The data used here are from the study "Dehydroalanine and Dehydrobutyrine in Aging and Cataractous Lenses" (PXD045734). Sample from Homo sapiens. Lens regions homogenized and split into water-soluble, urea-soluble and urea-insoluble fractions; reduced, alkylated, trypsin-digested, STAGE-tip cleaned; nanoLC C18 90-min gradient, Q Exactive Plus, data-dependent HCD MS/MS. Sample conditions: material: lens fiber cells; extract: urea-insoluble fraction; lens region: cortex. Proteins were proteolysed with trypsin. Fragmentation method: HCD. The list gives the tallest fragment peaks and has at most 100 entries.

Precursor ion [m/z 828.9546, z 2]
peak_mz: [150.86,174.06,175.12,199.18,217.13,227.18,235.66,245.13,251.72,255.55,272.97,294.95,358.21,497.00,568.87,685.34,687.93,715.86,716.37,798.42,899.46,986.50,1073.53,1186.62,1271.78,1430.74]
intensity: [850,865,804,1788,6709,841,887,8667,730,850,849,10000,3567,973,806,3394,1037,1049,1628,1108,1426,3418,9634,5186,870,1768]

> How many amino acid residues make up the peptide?
The peptide has 14 residues.

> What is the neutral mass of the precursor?
1655.895 Da. Working: subtract the proton mass 1.00728 from the m/z, then multiply by 2.

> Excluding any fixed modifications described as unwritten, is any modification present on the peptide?
None to report.

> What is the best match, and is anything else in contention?
LLPFLSSTISPYYR
Match confidence: 0.99

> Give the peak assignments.
1073.53 = y9, 245.13 = int(PF), 217.13 = int(PF-CO), 1186.62 = y10, 358.21 = int(LPF), 986.50 = y8, 685.34 = y5, 199.18 = a2, 1430.74 = y12, 899.46 = y7, 798.42 = y6, 227.18 = b2, 175.12 = y1

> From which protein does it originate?
Alpha-crystallin A chain (CRYAA, P02489), residues 36 to 49.

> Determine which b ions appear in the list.
b2.

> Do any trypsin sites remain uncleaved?
No site was missed.